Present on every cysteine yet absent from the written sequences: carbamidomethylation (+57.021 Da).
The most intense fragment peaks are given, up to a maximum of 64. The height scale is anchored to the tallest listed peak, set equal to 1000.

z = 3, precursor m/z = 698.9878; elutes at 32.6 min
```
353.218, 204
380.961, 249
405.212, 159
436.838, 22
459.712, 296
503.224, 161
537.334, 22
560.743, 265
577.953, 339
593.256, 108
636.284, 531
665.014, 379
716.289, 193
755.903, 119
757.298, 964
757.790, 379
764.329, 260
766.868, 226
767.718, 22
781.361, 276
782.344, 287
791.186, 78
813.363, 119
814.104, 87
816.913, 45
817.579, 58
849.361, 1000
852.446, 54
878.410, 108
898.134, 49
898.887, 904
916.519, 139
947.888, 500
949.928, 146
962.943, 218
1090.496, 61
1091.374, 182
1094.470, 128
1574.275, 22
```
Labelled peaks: 405.212 y(3); 459.712 y(8)(2+); 503.224 y(9)(2+); 560.743 y(10)(2+); 757.298 y(13)(2+); 764.329 y(7)-NH3; 781.361 y(7); 849.361 y(15)(2+); 898.887 y(16)(2+); 1090.496 b(10)
Likeliest peptide: LGQVALDYDDSHAMSSETR
Chance of being right: 90%
Lower-ranked matches: none
PTMs: none
Error: +4.4 ppm
Matched intensity: 46%
Cleavages seen: 8 of 18
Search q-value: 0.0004
Observed mass: 2093.942 Da
Residues whose order the peaks leave open: L1-Q3, A5-L6, D7-D9, A13-S16, E17-R19

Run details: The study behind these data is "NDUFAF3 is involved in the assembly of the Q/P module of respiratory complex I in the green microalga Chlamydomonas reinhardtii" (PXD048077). Sample organism: Chlamydomonas reinhardtii. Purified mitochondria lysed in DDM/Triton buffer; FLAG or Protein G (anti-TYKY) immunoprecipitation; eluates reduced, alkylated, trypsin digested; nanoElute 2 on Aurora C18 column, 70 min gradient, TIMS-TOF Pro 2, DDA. The sample: material: purified mitochondria; extract: immunoprecipitation eluate. The proteins were cleaved with trypsin. Acquisition instrument: Q Exactive.